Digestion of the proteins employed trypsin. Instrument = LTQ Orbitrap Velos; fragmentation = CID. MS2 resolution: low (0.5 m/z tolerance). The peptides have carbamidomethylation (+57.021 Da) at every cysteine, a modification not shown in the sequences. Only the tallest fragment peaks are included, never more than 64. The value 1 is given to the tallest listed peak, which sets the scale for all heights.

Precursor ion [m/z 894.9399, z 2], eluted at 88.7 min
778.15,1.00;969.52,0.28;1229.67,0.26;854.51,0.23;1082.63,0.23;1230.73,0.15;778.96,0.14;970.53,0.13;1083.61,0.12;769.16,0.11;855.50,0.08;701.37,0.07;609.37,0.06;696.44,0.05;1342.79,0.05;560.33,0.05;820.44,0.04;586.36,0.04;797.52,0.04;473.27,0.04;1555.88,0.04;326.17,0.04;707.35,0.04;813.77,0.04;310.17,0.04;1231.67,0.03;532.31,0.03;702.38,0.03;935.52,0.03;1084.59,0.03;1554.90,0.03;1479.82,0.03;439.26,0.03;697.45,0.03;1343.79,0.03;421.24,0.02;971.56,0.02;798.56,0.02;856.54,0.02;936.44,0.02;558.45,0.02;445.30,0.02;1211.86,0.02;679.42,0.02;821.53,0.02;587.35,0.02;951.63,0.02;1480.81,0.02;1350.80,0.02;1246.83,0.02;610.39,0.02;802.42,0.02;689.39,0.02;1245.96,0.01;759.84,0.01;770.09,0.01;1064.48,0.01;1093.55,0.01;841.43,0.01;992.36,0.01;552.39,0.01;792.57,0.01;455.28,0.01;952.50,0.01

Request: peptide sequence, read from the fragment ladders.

Charge 2+ and m/z 894.9399 put the neutral mass of the precursor at 1787.865 Da.

The y-ion series, read from the C-terminus, with a start of 19.018 (water plus a proton):
y2 310.17: +291.15 = maybe C(+57.02) + M, or K/Q + Y; order not shown
y3 439.26: +129.09 = E
y4 552.39: +113.13 = L/I
y5 609.37: +56.98 = G
y6 696.44: +87.07 = S
y7 797.52: +101.08 = T
y8 854.51: +56.99 = G
y9 969.52: +115.01 = D
y10 1082.63: +113.11 = L/I
y11 1229.67: +147.04 = F
y12 1342.79: +113.12 = L/I
y14 1554.90: +212.11 = maybe D + P, or L/I + V; order not shown
From the last y ion to the whole peptide (MH+): 233.97 = maybe A + Y, or F + S, or H + P, or M(+15.99) + S; order not shown

b ladder, read from the N-terminal end, beginning with a proton (1.007):
b 560.33: +559.32 = unidentified residues
b 707.35: +147.02 = F
b 820.44: +113.09 = L/I
b 935.52: +115.08 = D
b 1093.55: +158.03 = maybe A + S, or G + T; order not shown
b 1479.82: +386.27 = unidentified residues
Spacing between the final b ion and MH+ minus water: 291.04 = maybe C(+57.02) + M, or K/Q + Y; order not shown

Combined: <233.97><212.11>LFLDGTSGLE<291.15>. These steps give only the mass of each gap. Mass does not tell L from I, so L stands for either.

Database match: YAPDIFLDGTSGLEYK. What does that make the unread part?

- YA: calculated 234.100, observed 233.97
- PD: calculated 212.080, observed 212.11
- YK: calculated 291.158, observed 291.15
Calculated mass 1787.862 Da; observed 1787.865 Da.

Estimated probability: 99%
Marked peaks: 310.17 = y2, 439.26 = y3, 552.39 = y4, 609.37 = y5, 696.44 = y6, 797.52 = y7, 854.51 = y8, 969.52 = y9, 1082.63 = y10, 1229.67 = y11, 1342.79 = y12, 1554.90 = y14, 778.15 = y14(2+), 560.33 = b5, 707.35 = b6, 820.44 = b7, 935.52 = b8, 1093.55 = b10, 1479.82 = b14, 421.24 = y3-H2O, 769.16 = y14-H2O(2+), 689.39 = b6-H2O, 532.31 = a5, 610.39 = y5 isotope, 697.45 = y6 isotope, 798.56 = y7 isotope, 821.53 = b7 isotope, 855.50 = y8 isotope, 936.44 = b8 isotope, 970.53 = y9 isotope, 1083.61 = y10 isotope, 1230.73 = y11 isotope, 1343.79 = y12 isotope, 1480.81 = b14 isotope